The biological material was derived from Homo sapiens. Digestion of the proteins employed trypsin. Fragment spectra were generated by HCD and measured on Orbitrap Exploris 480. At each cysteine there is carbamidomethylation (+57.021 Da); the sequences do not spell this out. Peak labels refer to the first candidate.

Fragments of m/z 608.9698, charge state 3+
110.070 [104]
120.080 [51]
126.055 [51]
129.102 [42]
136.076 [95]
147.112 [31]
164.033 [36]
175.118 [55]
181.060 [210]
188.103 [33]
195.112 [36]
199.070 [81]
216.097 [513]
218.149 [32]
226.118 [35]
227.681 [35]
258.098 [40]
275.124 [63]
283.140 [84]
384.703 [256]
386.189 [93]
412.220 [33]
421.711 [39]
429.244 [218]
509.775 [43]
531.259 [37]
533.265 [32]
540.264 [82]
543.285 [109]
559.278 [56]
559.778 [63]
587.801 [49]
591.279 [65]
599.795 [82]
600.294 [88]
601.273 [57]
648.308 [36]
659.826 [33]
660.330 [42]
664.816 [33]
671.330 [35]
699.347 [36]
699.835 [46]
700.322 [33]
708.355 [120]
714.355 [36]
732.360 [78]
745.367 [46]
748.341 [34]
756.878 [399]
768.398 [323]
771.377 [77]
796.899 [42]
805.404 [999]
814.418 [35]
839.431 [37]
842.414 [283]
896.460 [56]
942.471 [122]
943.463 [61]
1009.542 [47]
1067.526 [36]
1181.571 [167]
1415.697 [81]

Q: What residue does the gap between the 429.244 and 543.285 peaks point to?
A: Here the gap is 114.041, a match for asparagine (N) with its residue mass of 114.043.

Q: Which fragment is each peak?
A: 110.070 -> imm H, 129.102 -> y1-H2O, 147.112 -> y1, 188.103 -> a2, 195.112 -> internal-PP, 199.070 -> b2-NH3, 216.097 -> b2, 218.149 -> y2, 226.118 -> internal-QP, 283.140 -> internal-PNA, 384.703 -> y7^2, 412.220 -> y4-NH3, 429.244 -> y4, 543.285 -> y5, 601.273 -> internal-PPPHGD, 659.826 -> y13^2, 660.330 -> y13^2+i, 699.347 -> y14-H2O^2, 699.835 -> y14-NH3^2, 708.355 -> y14^2, 756.878 -> y15^2, 768.398 -> y7, 796.899 -> y16-NH3^2, 805.404 -> y16^2, 839.431 -> y8, 896.460 -> y9, 1009.542 -> y10, 1415.697 -> y14

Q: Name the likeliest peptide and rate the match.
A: SQPPPHGDLGAPQNPNAK
Probability correct: 99%

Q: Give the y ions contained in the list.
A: y1, y2, y4, y5, y7, y8, y9, y10, y13, y14, y15 and y16.

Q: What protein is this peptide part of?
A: Integrin beta-4 (ITGB4, P16144), residues 1119 to 1136.